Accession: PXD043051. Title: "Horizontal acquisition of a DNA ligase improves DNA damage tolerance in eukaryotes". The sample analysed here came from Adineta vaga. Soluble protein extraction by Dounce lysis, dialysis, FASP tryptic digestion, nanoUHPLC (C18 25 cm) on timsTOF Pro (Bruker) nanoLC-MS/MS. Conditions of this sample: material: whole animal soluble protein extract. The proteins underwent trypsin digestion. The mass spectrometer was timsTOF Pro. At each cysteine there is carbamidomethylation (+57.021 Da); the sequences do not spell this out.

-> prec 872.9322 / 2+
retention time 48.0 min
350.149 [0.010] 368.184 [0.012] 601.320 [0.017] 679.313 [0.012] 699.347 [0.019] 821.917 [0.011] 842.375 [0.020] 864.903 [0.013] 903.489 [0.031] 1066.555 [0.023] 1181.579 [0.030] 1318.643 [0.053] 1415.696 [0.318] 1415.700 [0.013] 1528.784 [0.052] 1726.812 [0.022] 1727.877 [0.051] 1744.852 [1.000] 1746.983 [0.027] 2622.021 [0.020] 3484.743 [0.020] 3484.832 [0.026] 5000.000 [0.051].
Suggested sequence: SELPHDYSTLNALER
How sure: fairly confident, 90%
Other possibilities: n/a
Monoisotopic mass: 1743.8428 Da
Error: +4.0 ppm
Measured neutral mass: 1743.850 Da
Stretches of unproven order: S1-E2, S8-R15
Peak annotations:
mz,ion
350.149,int. PHD
679.313,b6
699.347,y12-H2O^2+
842.375,b7
903.489,y8
1066.555,y9
1181.579,y10
1318.643,y11
1415.696,y12
1528.784,y13
1744.852,parent